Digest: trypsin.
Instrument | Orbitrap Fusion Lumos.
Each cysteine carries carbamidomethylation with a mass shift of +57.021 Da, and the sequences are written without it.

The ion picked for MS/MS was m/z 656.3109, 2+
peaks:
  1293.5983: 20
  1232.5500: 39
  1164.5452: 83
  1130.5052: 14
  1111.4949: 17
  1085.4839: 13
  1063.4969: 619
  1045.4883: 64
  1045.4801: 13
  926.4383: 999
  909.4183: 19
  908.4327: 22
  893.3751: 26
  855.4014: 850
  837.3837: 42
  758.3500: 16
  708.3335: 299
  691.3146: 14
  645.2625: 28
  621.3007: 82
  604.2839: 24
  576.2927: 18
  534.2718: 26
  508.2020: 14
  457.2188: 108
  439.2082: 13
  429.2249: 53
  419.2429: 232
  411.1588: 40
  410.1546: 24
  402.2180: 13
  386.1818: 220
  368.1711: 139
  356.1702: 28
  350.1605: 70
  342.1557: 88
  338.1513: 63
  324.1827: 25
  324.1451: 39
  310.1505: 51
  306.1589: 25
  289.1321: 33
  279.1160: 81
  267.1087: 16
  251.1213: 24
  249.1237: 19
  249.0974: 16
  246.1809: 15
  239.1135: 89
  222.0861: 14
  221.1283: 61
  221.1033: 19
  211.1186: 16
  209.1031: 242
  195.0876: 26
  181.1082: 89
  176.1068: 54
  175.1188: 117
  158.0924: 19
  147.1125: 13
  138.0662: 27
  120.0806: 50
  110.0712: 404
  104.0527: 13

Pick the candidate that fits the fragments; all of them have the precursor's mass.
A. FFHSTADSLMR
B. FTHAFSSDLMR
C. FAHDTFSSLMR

Pick B, FTHAFSSDLMR.

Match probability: 99%
What each peak is: 175.1188 [y1] | 306.1589 [y2] | 419.2429 [y3] | 534.2718 [y4] | 621.3007 [y5] | 708.3335 [y6] | 855.4014 [y7] | 926.4383 [y8] | 1063.4969 [y9] | 1164.5452 [y10] | 249.1237 [b2] | 386.1818 [b3] | 457.2188 [b4] | 604.2839 [b5] | 691.3146 [b6] | 893.3751 [b8] | 158.0924 [y1-NH3] | 289.1321 [y2-NH3] | 402.2180 [y3-NH3] | 837.3837 [y7-H2O] | 908.4327 [y8-H2O] | 909.4183 [y8-NH3] | 1045.4883 [y9-H2O] | 368.1711 [b3-H2O] | 439.2082 [b4-H2O] | 221.1283 [a2] | 429.2249 [a4] | 576.2927 [a5] | 181.1082 [internal HA-CO] | 209.1031 [internal HA] | 211.1186 [internal TH-CO] | 221.1033 [internal TH-H2O] | 239.1135 [internal TH] | 310.1505 [internal THA] | 356.1702 [internal HAF] | 104.0527 [immonium M] | 110.0712 [immonium H] | 120.0806 [immonium F]